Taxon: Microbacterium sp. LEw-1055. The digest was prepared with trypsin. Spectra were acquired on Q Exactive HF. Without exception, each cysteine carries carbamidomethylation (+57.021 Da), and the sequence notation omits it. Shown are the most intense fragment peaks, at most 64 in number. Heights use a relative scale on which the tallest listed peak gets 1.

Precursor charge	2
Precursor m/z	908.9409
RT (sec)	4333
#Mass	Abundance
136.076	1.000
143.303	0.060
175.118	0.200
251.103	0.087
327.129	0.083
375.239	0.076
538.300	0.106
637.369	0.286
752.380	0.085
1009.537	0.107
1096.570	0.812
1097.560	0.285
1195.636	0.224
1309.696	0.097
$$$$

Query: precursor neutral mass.
The value is 1815.867 Da, the product of (m/z − 1.00728) and 2.

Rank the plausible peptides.
1. GAYSENVSTGVDVYSLR - 0.99

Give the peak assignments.
175.12 -> y(1); 375.24 -> y(3); 538.30 -> y(4); 637.37 -> y(5); 1009.54 -> y(9); 1096.57 -> y(10); 1195.64 -> y(11); 1309.70 -> y(12); 251.10 -> internal YS; 136.08 -> immonium Y